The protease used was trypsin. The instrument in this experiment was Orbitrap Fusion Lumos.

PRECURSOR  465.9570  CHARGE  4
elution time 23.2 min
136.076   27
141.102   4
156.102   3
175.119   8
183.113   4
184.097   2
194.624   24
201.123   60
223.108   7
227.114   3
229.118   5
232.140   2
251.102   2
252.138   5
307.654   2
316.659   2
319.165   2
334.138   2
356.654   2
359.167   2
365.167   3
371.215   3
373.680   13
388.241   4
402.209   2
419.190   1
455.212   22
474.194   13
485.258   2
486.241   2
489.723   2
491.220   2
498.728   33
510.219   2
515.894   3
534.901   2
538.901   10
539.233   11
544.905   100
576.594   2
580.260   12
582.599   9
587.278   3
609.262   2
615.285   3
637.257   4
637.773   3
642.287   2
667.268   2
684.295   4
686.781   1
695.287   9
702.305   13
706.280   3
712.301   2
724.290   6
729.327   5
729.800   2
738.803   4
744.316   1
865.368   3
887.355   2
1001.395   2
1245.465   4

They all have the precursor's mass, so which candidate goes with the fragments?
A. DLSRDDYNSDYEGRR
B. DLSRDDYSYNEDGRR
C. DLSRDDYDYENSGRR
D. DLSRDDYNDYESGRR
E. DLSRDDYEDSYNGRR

B = DLSRDDYSYNEDGRR.

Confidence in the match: very high, 99%
Peak identities:
- 175.119: y1
- 388.241: y3
- 194.624: y3 2+
- 252.138: y4 2+
- 316.659: y5 2+
- 373.680: y6 2+
- 455.212: y7 2+
- 498.728: y8 2+
- 580.260: y9 2+
- 637.773: y10 2+
- 695.287: y11 2+
- 515.894: y12 3+
- 544.905: y13 3+
- 582.599: y14 3+
- 229.118: b2
- 587.278: b5
- 702.305: b6
- 865.368: b7
- 371.215: y3-NH3
- 485.258: y4-H2O
- 486.241: y4-NH3
- 615.285: y5-NH3
- 307.654: y5-H2O 2+
- 729.327: y6-NH3
- 365.167: y6-NH3 2+
- 489.723: y8-H2O 2+
- 684.295: b6-H2O
- 201.123: a2
- 223.108: int YS-CO
- 251.102: int YS
- 359.167: int SRD
- 474.194: int SRDD
- 136.076: imm(Y)